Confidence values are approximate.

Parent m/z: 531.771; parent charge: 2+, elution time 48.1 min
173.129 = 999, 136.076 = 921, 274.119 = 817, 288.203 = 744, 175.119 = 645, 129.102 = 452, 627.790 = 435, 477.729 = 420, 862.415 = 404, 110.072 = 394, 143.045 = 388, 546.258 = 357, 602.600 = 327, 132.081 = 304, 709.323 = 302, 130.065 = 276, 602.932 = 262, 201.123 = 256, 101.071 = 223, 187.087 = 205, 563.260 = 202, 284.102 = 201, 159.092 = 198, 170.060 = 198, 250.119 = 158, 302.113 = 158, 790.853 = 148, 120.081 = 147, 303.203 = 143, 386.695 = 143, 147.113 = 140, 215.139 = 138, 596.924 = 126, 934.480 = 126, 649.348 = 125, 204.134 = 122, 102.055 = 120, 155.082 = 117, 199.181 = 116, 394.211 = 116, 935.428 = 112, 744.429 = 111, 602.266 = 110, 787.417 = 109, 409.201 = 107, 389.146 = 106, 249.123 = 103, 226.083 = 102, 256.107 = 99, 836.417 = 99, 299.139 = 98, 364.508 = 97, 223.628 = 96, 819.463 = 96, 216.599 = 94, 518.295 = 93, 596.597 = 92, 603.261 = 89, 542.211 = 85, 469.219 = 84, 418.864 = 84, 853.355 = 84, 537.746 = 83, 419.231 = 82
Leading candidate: SLDEESVVGK
Reliability: strong, 90%
Monoisotopic mass: 1061.5241 Da
Share of listed intensity explained: 18%
Cleavages seen: 4 of 9
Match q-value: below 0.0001
Protein: Phospholipid scramblase 1 (Plscr1, Q9JJ00)
Location: 258-267
Organism: Mus musculus
Precursor neutral mass: 1061.527 Da
Explained peaks:
| m/z | ion |
|---|---|
| 102.06 | immonium E |
| 129.10 | y1-H2O |
| 147.11 | y1 |
| 173.13 | a2 |
| 201.12 | b2 |
| 204.13 | y2 |
| 303.20 | y3 |
| 862.42 | y8 |

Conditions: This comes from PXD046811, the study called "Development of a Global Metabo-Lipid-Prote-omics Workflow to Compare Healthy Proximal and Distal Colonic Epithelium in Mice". Derived from Mus musculus. Conditions of this sample: genotype: wild type; health: healthy. Cleavage enzyme: trypsin. Fragmentation was carried out by HCD, with Q Exactive HF-X as the instrument.